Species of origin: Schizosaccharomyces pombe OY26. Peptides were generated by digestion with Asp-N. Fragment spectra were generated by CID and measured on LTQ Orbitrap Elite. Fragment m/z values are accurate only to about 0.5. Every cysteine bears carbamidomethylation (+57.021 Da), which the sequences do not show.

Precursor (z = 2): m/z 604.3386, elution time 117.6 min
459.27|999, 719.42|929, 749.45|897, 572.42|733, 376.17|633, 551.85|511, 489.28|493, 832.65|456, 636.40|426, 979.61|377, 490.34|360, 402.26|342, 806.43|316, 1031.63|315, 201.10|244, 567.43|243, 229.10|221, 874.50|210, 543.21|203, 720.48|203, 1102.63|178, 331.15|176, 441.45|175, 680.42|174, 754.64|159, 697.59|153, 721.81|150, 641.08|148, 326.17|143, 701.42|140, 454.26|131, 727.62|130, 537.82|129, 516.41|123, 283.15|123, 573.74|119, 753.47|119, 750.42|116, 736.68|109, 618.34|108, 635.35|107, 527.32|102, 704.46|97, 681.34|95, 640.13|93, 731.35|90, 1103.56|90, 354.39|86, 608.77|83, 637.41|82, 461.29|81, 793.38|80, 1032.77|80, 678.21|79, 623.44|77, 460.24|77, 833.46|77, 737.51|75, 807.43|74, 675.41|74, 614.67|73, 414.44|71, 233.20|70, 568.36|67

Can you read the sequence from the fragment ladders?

Charge 2+ and m/z 604.3386 put the neutral mass of the precursor at 1206.663 Da.

y series read C-terminus first; origin at water plus a proton (19.018):
y? 402.26: +383.24 = a gap of unknown composition
y? 459.27: +57.01 = G
y? 572.42: +113.15 = L/I
y? 719.42: +147.00 = F
y? 832.65: +113.23 = L/I
y? 979.61: +146.96 = F
From the last y ion up to MH+: 228.06 = a gap that may be D + L/I, or E + V, or M + P, or N + N (this step gives no order)

The b ladder begins at 1.007 (a proton) and is read from the N-terminus:
b2 229.10: +228.09 = a gap that may be D + L/I, or E + V, or M + P, or N + N (this step gives no order)
b3 376.17: +147.07 = F
b4 489.28: +113.11 = L/I
b5 636.40: +147.12 = F
b6 749.45: +113.05 = L/I
b7 806.43: +56.98 = G
b9 1031.63: +225.20 = a gap that may be K/Q + P (this step gives no order)
b10 1102.63: +71.00 = A
Subtracting water and the last b ion from MH+: 87.03 = S

Combined: <gap 228.09>FLFLG<gap 225.20>AS. These steps give only the mass of each gap. L = Leu or Ile.

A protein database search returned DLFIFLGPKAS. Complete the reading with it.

228.09: DL, 228.111 by calculation
225.20: PK, 225.148 by calculation
Its calculated mass is 1206.665 Da, and the precursor gives 1206.663.

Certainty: 99%
Ion assignments: 402.26 (y4), 459.27 (y5 +G), 572.42 (y6 +L), 719.42 (y7 +F), 832.65 (y8 +I), 979.61 (y9 +F), 229.10 (b2 +DL), 376.17 (b3 +F), 489.28 (b4 +I), 636.40 (b5 +F), 749.45 (b6 +L), 806.43 (b7 +G), 1031.63 (b9 +PK), 1102.63 (b10 +A), 551.85 (b10^2+), 701.42 (y7-H2O), 618.34 (b5-H2O), 731.35 (b6-H2O), 201.10 (a2), 461.29 (a4), 460.24 (y5 13C), 637.41 (b5 13C), 720.48 (y7 13C), 750.42 (b6 13C), 807.43 (b7 13C), 833.46 (y8 13C), 1032.77 (b9 13C), 1103.56 (b10 13C)